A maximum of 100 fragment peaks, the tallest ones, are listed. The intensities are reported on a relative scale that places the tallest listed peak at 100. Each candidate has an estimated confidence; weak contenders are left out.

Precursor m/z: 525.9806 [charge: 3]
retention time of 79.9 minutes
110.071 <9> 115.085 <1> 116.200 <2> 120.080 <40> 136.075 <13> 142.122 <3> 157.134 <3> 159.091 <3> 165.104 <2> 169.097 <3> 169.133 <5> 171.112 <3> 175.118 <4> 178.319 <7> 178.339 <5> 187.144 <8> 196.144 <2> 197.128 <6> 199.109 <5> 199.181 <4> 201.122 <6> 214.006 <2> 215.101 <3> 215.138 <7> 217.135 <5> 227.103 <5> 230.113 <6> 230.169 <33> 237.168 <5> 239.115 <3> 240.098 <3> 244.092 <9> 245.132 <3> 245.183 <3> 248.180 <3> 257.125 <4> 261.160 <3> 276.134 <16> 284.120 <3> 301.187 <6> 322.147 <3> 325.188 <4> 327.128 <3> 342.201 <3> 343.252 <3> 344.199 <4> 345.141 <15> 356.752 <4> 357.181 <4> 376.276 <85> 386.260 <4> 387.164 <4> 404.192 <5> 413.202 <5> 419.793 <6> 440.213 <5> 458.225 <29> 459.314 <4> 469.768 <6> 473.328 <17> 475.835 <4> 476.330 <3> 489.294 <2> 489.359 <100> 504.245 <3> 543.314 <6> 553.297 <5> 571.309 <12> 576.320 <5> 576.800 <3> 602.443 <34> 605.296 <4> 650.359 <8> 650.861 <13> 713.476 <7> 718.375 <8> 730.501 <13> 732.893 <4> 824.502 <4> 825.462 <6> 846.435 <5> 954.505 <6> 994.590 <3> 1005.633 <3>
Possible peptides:
1. ITQDIFQQLLK[+229.1629] (99%)
Calculated mass: 1574.9235 Da; Share of listed intensity explained: 65%; Bond coverage: 8 of 10; From protein: Methionine--tRNA ligase, cytoplasmic (MARS1, P56192); Residues: 365-375; Stretches of unproven order: I1-T2, Q3-D4
Peak identities: y1 +K[+229.1629] = 376.276 | y2 +L = 489.359 | y2++ = 245.183 | y3 +L = 602.443 | y4 +Q = 730.501 | y6 +FQ = 1005.633 | b2 +IT = 215.138 | b4 +QD = 458.225 | b5 +I = 571.309 | b6 +F = 718.375 | b7 +Q = 846.435 | y4-NH3 = 713.476 | b2-H2O = 197.128 | b3-H2O = 325.188 | b4-H2O = 440.213 | b5-H2O = 553.297 | a2 = 187.144 | a5 = 543.314 | int. TQ = 230.113 | int. QD = 244.092 | int. QQ = 257.125 | int. IF = 261.160 | int. FQ = 276.134 | int. TQD-H2O = 327.128 | int. TQD = 345.141 | int. FQQ = 404.192 | int. QDIF = 504.245 | imm. F = 120.080 | intact tag = 230.169

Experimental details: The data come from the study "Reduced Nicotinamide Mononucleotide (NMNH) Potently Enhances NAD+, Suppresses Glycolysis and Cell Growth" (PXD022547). The origin of the sample is Homo sapiens. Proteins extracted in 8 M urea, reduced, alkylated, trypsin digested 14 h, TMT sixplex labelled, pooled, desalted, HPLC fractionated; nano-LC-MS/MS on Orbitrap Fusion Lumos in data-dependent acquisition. The sample: material: cultured cells. Enzymatic digestion was performed using trypsin. Note that the data were acquired on Orbitrap Fusion Lumos with HCD fragmentation.